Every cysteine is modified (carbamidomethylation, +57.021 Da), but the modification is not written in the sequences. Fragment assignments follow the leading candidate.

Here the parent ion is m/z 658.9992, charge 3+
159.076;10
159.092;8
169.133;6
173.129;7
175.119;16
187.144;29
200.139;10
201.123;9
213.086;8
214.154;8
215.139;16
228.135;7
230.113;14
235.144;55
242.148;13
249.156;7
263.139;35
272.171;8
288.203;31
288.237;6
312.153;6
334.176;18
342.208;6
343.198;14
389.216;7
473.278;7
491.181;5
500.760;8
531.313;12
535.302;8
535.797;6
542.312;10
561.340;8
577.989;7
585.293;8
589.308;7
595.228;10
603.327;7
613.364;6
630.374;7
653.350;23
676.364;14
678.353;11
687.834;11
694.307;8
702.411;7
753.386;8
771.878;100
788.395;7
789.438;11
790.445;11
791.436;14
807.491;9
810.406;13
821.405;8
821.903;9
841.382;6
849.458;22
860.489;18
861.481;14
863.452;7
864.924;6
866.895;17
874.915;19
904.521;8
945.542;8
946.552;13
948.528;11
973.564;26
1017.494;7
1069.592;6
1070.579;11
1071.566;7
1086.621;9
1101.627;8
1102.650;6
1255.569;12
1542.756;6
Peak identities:
- 175.119: y1
- 288.203: y2
- 589.308: y4
- 849.458: y6
- 948.528: y7
- 687.834: y10++
- 1542.756: y12
- 771.878: y12++
- 263.139: b2
- 334.176: b3
- 235.144: a2
- 595.228: internal PACEH
- 159.092: W immonium
Hits:
- YVAVPACEHVFIWDLR, probability 0.99
Mods: only the fixed ones; Formula: C93H135N23O23S; Calculated monoisotopic mass: 1973.9822 Da; Mass error: -3.2 ppm; Matched intensity: 33%; Precursor neutral mass: 1973.976 Da; Order not shown by the fragments: Y1-V2, P5-A6, C7-H9, F11-I12, W13-D14

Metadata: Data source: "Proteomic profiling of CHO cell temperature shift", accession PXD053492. The sample derives from Cricetulus griseus. Experimental condition: strain: CHO-K1 (monoclonal antibody producing); material: cells; medium: SFM-II; treatment: 37 °C (no shift). Proteolysis: trypsin. The instrument in this experiment was Orbitrap Eclipse; ions were fragmented by HCD.